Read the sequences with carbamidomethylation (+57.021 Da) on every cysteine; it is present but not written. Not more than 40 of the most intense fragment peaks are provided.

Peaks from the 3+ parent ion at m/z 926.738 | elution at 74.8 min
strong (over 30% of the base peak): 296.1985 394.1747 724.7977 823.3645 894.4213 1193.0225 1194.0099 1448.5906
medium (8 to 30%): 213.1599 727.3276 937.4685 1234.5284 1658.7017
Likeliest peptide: LVT(ph)PNEEEKPLPGEGDDNGESSEQK (confidence 0.60)
Assigned peaks:
y14++ 724.7977
b3+ 394.1747
y22++ 1193.0225
b3-H3PO4+ 296.1985
b8-H3PO4+ 894.4213
y14+ 1448.5906
b2+ 213.1599
y16+ 1658.7017
y23-H3PO4++ 1234.5284
int(PNEEEK) 727.3276

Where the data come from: The sample comes from Caenorhabditis elegans. Sample conditions: material: whole animals, neuronal proteins labelled by TurboID; genotype: pan-neuronal pkc-1(A160E) gain of function; pan-neuronal TurboID; time: young adult; extract: streptavidin-enriched proteins, phosphopeptides. Proteins were digested with trypsin. Fragmentation was carried out by HCD, with Q Exactive HF as the instrument.